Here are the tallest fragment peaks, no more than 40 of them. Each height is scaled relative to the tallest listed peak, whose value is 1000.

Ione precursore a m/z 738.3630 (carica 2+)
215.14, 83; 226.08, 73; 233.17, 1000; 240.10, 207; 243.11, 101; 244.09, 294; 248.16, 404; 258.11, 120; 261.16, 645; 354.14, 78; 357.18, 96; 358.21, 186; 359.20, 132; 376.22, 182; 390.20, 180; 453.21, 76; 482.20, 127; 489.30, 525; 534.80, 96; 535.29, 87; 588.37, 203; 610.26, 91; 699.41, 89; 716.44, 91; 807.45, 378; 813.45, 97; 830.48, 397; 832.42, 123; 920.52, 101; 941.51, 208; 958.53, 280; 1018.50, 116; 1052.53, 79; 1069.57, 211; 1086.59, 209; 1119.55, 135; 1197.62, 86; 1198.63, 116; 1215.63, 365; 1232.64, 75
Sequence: NELTWNTEQVNK [very likely]
Elemental formula: C63H98N18O23 | Monoisotopic mass: 1474.7052 Da | Precursor mass error: +4.2 ppm | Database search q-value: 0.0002 | Measured neutral mass: 1474.711 Da | Residues the ladder does not order: N1-E2, N6-V10, N11-K12
Peak labels: [(261.16, "y2+"), (832.42, "y7+"), (1018.50, "y8+"), (1119.55, "y9+"), (1232.64, "y10+"), (244.09, "b2+"), (357.18, "b3+"), (226.08, "b2-H2O+")]
Likely also present: FLEQQNQVLQTK (2+, m/z 738.40): y2+ 248.16, y3+ 376.22, b3+ 390.20, y4+ 489.30, y5+ 588.37, y6+ 716.44, y7+ 830.48, y8+ 958.53, y9+ 1086.59, y10+ 1215.63

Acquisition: Biotin labelling (50 µM); streptavidin bead enrichment; SP3 tryptic digestion; nanoLC on HSS-T3 C18 with a 40-min gradient; Orbitrap Exploris 480 positive-mode DDA Top10; label-free quantification in MaxQuant; three technical replicates. The peptides result from digestion with trypsin. Acquired with HCD fragmentation.